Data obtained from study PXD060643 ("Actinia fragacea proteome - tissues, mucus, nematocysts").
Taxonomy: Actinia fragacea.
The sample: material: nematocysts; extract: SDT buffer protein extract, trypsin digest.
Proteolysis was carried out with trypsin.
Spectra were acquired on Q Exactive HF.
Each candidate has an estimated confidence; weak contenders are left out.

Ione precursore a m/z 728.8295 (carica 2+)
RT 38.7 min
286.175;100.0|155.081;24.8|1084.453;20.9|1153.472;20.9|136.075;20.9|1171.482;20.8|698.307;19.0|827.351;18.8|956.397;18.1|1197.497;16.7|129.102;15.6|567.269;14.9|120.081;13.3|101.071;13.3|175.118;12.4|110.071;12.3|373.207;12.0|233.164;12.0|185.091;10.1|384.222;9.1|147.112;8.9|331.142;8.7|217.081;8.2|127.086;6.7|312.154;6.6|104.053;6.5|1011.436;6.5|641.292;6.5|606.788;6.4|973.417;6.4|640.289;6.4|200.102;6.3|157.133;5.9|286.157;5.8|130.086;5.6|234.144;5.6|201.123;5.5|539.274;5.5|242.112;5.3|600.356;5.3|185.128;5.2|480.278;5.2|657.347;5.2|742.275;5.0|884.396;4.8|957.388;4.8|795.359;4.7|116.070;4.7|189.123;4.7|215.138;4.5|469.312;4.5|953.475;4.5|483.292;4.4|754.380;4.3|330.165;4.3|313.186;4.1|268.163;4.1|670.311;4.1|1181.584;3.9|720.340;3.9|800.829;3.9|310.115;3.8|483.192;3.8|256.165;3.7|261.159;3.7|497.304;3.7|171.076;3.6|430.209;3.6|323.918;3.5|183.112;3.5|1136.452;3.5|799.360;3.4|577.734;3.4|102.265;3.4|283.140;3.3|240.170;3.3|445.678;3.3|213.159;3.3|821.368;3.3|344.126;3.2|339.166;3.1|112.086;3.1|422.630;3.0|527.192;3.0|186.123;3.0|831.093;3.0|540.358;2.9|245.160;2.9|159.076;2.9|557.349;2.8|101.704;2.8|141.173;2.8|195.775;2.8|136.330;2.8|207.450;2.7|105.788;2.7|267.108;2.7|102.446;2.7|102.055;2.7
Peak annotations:
286.18: y(3)
1084.45: b(9)
1153.47: b(10)-18
1171.48: b(10)
698.31: b(6)
827.35: b(7)
956.40: b(8)
567.27: b(5)
101.07: Imm-Q
110.07: Imm-H
373.21: y(4)
331.14: b(3)
104.05: Imm-M
539.27: a(5)
242.11: int(SPG)
189.12: y(2)
268.16: y(3)-18
670.31: a(6)
430.21: b(4)
799.36: a(7)
577.73: b(10)-17^2
527.19: int(HMEE)
102.06: Imm-E
Rank 1: MAQVHMEEQSPGI
Conf.: 99%
Runners-up: none
Modified residues: none
Monoisotopic mass: 1455.6486 Da
Share of listed intensity explained: 43%
Bonds covered: 9 of 12
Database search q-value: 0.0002
Protein match: Ubiquitin-like protein 4A (LOC116297779, A0A6P8HZY1)
Location: 132-144
Observed mass: 1455.644 Da
Stretches of unproven order: M1-Q3, G12-I13